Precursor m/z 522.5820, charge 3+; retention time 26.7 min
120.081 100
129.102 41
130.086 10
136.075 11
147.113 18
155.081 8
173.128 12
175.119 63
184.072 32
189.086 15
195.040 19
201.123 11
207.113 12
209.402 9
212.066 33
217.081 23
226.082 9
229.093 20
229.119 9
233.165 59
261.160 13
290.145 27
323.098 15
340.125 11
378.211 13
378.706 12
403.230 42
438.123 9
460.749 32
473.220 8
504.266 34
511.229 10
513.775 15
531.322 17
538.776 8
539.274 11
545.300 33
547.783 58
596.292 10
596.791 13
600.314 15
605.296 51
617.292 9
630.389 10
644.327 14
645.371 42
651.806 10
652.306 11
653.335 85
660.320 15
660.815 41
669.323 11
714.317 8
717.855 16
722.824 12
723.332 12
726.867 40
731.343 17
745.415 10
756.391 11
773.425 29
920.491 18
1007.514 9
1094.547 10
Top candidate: NNQDSSFQNKIDR [almost certain]
Modifications: none | Molecular formula: C63H100N22O25 | Theoretical neutral mass: 1564.7230 Da | Error: +0.7 ppm | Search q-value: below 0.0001 | Species: Amycolatopsis mediterranei | Neutral mass: 1564.724 Da | Residues whose order the peaks leave open: none
Explained peaks:
120.081	Imm-F
175.119	y1
201.123	int ID-CO
212.066	b2-NH3
229.093	b2
229.119	int ID
290.145	y2
340.125	b3-NH3
378.211	y6-H2O++
378.706	y6-NH3++
403.230	y3
460.749	y7++
504.266	y8++
531.322	y4
538.776	y9-H2O++
539.274	y9-NH3++
547.783	y9++
596.292	y10-H2O++
596.791	y10-H2O++ isotope
605.296	y10++
645.371	y5
660.320	y11-H2O++
660.815	y11-NH3++
669.323	y11++
756.391	y6-NH3
773.425	y6
920.491	y7
1007.514	y8
1094.547	y9

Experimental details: This sample is of Amycolatopsis mediterranei S699 origin. Conditions of this sample: material: cells. Digested with trypsin. The mass spectrometer was Q Exactive.